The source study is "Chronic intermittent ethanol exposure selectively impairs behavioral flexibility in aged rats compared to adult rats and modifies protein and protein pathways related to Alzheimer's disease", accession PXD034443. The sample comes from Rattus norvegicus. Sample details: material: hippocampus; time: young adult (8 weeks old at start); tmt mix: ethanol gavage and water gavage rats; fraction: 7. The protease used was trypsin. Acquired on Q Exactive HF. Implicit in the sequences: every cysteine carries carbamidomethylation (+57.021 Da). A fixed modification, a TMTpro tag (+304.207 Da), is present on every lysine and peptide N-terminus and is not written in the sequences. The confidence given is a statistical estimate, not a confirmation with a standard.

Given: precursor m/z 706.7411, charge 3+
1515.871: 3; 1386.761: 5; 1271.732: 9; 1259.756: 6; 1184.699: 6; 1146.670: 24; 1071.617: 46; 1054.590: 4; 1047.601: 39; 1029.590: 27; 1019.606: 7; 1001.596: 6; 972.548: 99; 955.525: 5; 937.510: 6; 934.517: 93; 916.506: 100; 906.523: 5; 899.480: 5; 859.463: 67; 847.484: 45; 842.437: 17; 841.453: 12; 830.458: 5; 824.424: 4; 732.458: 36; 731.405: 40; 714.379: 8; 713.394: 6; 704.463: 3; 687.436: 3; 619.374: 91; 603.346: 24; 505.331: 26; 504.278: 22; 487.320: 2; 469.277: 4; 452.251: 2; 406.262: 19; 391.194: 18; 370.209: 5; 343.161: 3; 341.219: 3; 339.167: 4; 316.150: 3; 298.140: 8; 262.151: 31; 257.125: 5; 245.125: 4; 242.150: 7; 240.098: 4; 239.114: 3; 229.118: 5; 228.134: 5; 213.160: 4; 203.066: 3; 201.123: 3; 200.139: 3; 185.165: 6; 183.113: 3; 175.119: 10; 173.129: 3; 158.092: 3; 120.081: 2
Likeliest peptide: TVNLDSLVLQQVLESR 0.99
Modified residues: only the fixed ones | Elemental formula: C86[13C]7H161N23[15N]2O30 | Matched intensity: 96% | Backbone bonds with an ion: 15 of 15 | From protein: Gasdermin E (Gsdme, F1MAG0) | Protein's organism: Rattus norvegicus | Neutral mass: 2117.201 Da | Residues whose order the peaks leave open: none
Peak labels:
916.506,b6-18
972.548,y8
934.517,b6
619.374,b3
859.463,y7
1071.617,y9
847.484,b5
731.405,y6
1047.601,b7
732.458,b4
262.151,y2
1029.590,b7-18
505.331,b2
1146.670,b8
603.346,y5
504.278,y4
406.262,b1
391.194,y3
842.437,y7-17
841.453,y7-18
175.119,y1
1271.732,y11
298.140,internal LDS-18
714.379,y6-17
242.150,internal LQ
1019.606,a7
1184.699,y10
713.394,y6-18
185.165,internal LV-28
1259.756,b9
370.209,internal LQQ
229.118,internal LD
906.523,a6
257.125,internal QQ
228.134,internal NL
830.458,b5-17
1386.761,y12
955.525,y8-17
1054.590,y9-17
213.160,internal LV
469.277,internal VLQQ
245.125,y2-17
173.129,internal SL-28
200.139,internal NL-28
158.092,y1-17
203.066,internal DS
343.161,internal NLD
201.123,internal SL
341.219,internal VLQ
316.150,internal LDS
704.463,a4
1515.871,b11
183.113,internal SL-18
487.320,b2-18